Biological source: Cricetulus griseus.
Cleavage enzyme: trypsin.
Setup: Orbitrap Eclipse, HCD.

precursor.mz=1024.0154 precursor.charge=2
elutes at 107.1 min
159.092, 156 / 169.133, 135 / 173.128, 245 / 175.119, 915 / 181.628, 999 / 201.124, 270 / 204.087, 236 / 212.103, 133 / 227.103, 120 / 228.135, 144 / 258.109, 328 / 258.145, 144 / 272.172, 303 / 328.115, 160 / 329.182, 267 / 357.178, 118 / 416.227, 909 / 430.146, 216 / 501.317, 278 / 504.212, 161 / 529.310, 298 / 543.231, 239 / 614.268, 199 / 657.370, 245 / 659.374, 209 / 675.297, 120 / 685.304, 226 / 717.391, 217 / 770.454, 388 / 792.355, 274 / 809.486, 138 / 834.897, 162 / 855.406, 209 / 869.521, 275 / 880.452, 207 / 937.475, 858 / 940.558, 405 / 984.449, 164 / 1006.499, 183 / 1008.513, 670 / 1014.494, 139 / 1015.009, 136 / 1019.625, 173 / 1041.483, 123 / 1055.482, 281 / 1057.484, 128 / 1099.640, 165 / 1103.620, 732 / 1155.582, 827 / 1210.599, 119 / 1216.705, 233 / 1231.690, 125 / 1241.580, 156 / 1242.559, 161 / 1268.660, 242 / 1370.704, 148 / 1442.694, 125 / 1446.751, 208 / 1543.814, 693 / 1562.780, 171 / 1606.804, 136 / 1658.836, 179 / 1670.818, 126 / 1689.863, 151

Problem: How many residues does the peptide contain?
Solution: 19 residues long.

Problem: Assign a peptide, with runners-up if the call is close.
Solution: SIGMDPDDIYAVIQIPGSR (confident, 99%)

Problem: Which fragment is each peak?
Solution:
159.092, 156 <?> / 169.133, 135 <?> / 173.128, 245 <a2> / 175.119, 915 <y1> / 181.628, 999 <?> / 201.124, 270 <b2> / 204.087, 236 <?> / 212.103, 133 <?> / 227.103, 120 <?> / 228.135, 144 <?> / 258.109, 328 <?> / 258.145, 144 <b3> / 272.172, 303 <?> / 328.115, 160 <int(DPD)> / 329.182, 267 <?> / 357.178, 118 <?> / 416.227, 909 <y4> / 430.146, 216 <?> / 501.317, 278 <?> / 504.212, 161 <b5> / 529.310, 298 <y5> / 543.231, 239 <?> / 614.268, 199 <?> / 657.370, 245 <y6> / 659.374, 209 <?> / 675.297, 120 <int(PDDIYA)> / 685.304, 226 <?> / 717.391, 217 <?> / 770.454, 388 <y7> / 792.355, 274 <?> / 809.486, 138 <?> / 834.897, 162 <?> / 855.406, 209 <?> / 869.521, 275 <y8> / 880.452, 207 <?> / 937.475, 858 <?> / 940.558, 405 <y9> / 984.449, 164 <?> / 1006.499, 183 <?> / 1008.513, 670 <?> / 1014.494, 139 <?> / 1015.009, 136 <parent-H2O^2> / 1019.625, 173 <?> / 1041.483, 123 <?> / 1055.482, 281 <?> / 1057.484, 128 <?> / 1099.640, 165 <?> / 1103.620, 732 <y10> / 1155.582, 827 <?> / 1210.599, 119 <?> / 1216.705, 233 <y11> / 1231.690, 125 <?> / 1241.580, 156 <?> / 1242.559, 161 <?> / 1268.660, 242 <?> / 1370.704, 148 <?> / 1442.694, 125 <?> / 1446.751, 208 <y13> / 1543.814, 693 <y14> / 1562.780, 171 <?> / 1606.804, 136 <?> / 1658.836, 179 <y15> / 1670.818, 126 <?> / 1689.863, 151 <?>

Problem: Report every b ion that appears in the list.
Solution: b2, b3 and b5.

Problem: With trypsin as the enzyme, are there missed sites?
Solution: Zero.

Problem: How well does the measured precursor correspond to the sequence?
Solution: The error is +3.4 ppm, given a calculated m/z of 1024.0119.